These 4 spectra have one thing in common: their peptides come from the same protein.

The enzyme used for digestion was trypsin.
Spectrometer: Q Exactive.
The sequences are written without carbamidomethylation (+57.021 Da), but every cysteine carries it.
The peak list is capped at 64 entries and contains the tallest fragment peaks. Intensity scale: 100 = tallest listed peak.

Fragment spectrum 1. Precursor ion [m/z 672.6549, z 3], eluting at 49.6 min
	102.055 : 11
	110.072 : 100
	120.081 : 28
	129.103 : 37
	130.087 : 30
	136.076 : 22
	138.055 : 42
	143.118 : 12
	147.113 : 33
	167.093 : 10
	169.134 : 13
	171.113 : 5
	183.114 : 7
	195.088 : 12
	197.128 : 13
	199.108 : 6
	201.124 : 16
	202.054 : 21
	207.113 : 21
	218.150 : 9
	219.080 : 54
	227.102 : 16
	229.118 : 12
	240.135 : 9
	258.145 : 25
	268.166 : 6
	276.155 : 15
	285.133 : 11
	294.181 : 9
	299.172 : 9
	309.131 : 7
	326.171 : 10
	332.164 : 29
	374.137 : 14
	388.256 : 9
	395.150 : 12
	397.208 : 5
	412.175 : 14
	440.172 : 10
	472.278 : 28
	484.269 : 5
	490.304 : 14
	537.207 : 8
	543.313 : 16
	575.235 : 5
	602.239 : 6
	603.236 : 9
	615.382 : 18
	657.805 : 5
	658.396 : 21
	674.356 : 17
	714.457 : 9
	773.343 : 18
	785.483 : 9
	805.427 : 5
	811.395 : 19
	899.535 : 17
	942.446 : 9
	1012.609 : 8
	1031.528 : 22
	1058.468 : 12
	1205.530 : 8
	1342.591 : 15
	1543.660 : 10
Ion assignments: Imm-E at 102.055; Imm-H at 110.072; Imm-F at 120.081; y1-H2O at 129.103; y1-NH3 at 130.087; Imm-Y at 136.076; y1 at 147.113; y2-H2O at 258.145; int(APV) at 268.166; y2 at 276.155; int(NGH) at 309.131; int(PVE) at 326.171; y7-H2O^2 at 397.208; a4 at 412.175; b4 at 440.172; y4 at 472.278; y5 at 543.313; b5 at 603.236; y6 at 674.356; b7 at 773.343; b10 at 1058.468; b11 at 1205.530; b12 at 1342.591
Rank 1: MNGHYGLGIDFHMAPVEK
P(correct): 99%
Next best: -
Likely co-fragmented peptide: AM(+15.99)LLNAVGGIAVAK, charge 2, m/z 672.39; its peaks: y2 at 218.150; b2 at 219.080; b3 at 332.164; y4 at 388.256; y7 at 615.382; y9 at 785.483; y10 at 899.535; y11 at 1012.609

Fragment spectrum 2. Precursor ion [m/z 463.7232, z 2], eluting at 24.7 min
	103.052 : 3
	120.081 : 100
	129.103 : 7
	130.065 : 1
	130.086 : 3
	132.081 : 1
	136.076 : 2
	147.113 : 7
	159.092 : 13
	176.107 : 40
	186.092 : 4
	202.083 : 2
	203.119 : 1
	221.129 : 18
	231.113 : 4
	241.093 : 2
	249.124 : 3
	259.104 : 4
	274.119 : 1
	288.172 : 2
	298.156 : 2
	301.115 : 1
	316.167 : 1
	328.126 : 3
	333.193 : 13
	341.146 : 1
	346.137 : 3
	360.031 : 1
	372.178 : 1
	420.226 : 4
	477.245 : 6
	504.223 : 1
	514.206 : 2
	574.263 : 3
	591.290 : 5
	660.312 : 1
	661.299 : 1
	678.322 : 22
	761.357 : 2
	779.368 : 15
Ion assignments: Imm-F at 120.081; y1-H2O at 129.103; y1-NH3 at 130.086; y1 at 147.113; Imm-W at 159.092; int(SN) at 202.083; a2 at 221.129; b2-H2O at 231.113; int(SNG-H2O) at 241.093; b2 at 249.124; int(SNG) at 259.104; int(SW) at 274.119; y2-NH3 at 316.167; y2 at 333.193; int(SNGS) at 346.137; y3 at 420.226; y4 at 477.245; y5-NH3 at 574.263; y5 at 591.290; y6-H2O at 660.312; y6-NH3 at 661.299; y6 at 678.322; y7-H2O at 761.357; y7 at 779.368
Rank 1: FTSNGSWK
P(correct): 99%
Next best: -

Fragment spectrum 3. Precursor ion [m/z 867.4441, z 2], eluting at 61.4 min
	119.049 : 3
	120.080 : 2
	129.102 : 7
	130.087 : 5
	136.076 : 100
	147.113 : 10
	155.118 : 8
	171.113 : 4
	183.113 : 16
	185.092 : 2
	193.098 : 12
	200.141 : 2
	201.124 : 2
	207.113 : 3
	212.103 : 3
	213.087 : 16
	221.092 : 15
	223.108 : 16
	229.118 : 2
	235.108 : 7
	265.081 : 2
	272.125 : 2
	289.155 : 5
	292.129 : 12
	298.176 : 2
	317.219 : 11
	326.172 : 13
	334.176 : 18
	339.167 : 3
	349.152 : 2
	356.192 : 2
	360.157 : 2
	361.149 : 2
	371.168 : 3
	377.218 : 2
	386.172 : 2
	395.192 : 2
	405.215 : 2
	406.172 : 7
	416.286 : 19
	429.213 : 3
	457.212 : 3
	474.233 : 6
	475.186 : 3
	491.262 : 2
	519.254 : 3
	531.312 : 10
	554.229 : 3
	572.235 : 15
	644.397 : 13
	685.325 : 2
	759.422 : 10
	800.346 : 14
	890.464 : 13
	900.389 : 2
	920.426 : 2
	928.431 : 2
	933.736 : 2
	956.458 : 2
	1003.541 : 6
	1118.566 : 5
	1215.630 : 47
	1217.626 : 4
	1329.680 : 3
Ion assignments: y1-H2O at 129.102; y1-NH3 at 130.087; Imm-Y at 136.076; y1 at 147.113; b2 at 171.113; int(PD-CO) at 185.092; int(GY-CO) at 193.098; int(DL-CO) at 201.124; int(YA-CO) at 207.113; int(NP) at 212.103; int(PD) at 213.087; int(GY) at 221.092; int(DL) at 229.118; int(YA) at 235.108; int(DVG) at 272.125; int(GYA) at 292.129; y3 at 317.219; int(PDL) at 326.172; b3 at 334.176; int(YAN) at 349.152; int(DLM) at 360.157; a4 at 377.218; b4 at 405.215; int(GYAN) at 406.172; y4 at 416.286; int(PDLM) at 457.212; int(DLMD) at 475.186; a5 at 491.262; b5 at 519.254; y5 at 531.312; int(PDLMD) at 572.235; y6 at 644.397; int(PDLMDL) at 685.325; y7 at 759.422; y8 at 890.464; y9 at 1003.541; y10 at 1118.566; y11 at 1215.630; y12 at 1329.680
Rank 1: IGYANPDLMDLDVGIK
P(correct): 99%
Next best: -

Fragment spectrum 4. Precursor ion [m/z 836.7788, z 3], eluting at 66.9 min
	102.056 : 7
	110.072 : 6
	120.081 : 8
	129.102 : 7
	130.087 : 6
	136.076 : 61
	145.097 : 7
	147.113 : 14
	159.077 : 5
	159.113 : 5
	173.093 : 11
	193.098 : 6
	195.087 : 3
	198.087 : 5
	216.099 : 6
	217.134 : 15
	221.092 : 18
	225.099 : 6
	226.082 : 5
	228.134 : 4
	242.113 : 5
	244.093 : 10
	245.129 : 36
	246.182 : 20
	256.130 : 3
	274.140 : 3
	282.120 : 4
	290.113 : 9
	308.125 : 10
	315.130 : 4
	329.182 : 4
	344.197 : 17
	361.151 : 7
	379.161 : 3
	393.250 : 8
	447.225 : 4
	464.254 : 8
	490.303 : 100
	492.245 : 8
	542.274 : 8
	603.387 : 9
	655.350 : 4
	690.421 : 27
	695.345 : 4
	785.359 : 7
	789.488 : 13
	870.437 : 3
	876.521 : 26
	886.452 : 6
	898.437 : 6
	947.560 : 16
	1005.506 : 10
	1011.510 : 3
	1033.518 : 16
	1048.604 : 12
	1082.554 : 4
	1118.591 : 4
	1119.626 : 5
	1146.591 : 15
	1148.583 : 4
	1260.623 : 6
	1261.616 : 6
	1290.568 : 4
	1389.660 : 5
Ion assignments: Imm-E at 102.056; Imm-H at 110.072; Imm-F at 120.081; y1-H2O at 129.102; y1-NH3 at 130.087; Imm-Y at 136.076; int(AT-CO) at 145.097; y1 at 147.113; int(SA) at 159.077; int(AT) at 173.093; a2 at 193.098; int(HG) at 195.087; int(GSA-H2O) at 198.087; int(GSA) at 216.099; int(PF-CO) at 217.134; b2 at 221.092; int(SH) at 225.099; int(NE-H2O) at 226.082; int(LN) at 228.134; int(NE) at 244.093; int(PF) at 245.129; y2 at 246.182; int(SVS-H2O) at 256.130; int(SVS) at 274.140; int(SHG) at 282.120; b3-H2O at 290.113; b3 at 308.125; int(NEA) at 315.130; int(GSAL) at 329.182; int(PFV) at 344.197; b4-H2O at 361.151; b4 at 379.161; y3 at 393.250; a5 at 464.254; y4 at 490.303; b5 at 492.245; y5 at 603.387; y6 at 690.421; b13^2 at 695.345; y7 at 789.488; y8 at 876.521; b9 at 886.452; y9 at 947.560; b10 at 1033.518; y10 at 1048.604; b11 at 1146.591
Rank 1: YGSALISHGFLNEATASVSLPFVK
P(correct): 99%
Next best: -

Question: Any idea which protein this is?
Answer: Major outer sheath protein (TPE_2758, S5ZXI9, Treponema pedis).

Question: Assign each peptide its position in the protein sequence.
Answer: YGSALISHGFLNEATASVSLPFVK (37-60), IGYANPDLMDLDVGIK (149-164), FTSNGSWK (165-172), MNGHYGLGIDFHMAPVEK (241-258).

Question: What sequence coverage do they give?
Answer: The peptides include 66 of the 553 residues of the protein (12%).